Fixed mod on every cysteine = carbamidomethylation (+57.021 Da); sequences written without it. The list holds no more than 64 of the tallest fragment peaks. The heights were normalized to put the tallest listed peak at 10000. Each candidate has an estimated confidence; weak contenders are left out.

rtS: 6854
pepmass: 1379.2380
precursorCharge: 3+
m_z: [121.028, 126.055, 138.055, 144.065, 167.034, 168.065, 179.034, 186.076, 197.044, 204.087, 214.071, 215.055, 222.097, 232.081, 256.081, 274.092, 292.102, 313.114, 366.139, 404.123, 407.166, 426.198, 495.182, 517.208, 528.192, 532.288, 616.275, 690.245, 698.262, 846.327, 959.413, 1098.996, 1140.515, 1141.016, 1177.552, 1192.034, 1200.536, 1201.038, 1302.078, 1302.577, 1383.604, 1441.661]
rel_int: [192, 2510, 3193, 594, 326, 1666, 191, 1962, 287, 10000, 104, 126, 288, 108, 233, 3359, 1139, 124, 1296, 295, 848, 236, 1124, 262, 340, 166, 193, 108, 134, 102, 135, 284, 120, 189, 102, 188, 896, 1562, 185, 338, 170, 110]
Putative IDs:
- DQCIVDDITYNVNDTFHK carrying about 1939 Da of N-glycan of unsettled composition [0.90]
Measured neutral mass: 4134.692 Da
What each peak is: 204.087 HexNAc, 274.092 NeuAc-H2O, 138.055 HexNAc fragment, 186.076 HexNAc-H2O, 168.065 HexNAc-2H2O, 1201.038 Y1++ 13C, 366.139 HexHexNAc, 292.102 NeuAc, 1200.536 Y1++, 144.065 HexNAc fragment, 528.192 Hex2HexNAc, 1302.577 Y2++ 13C, 404.123 b3, 1098.996 Y0++, 517.208 b4, 616.275 b5, 1302.078 Y2++, 532.288 y4, 959.413 b8, 846.327 b7

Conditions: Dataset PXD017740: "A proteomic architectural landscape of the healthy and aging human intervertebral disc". The sample material stems from Homo sapiens. The sample: material: intervertebral disc; extract: 4M guanidine hydrochloride extract, tryptic peptides; fraction: high pH reversed-phase fraction 2. The sample was digested using trypsin. MS2 spectra: HCD, acquired on Orbitrap Fusion Lumos.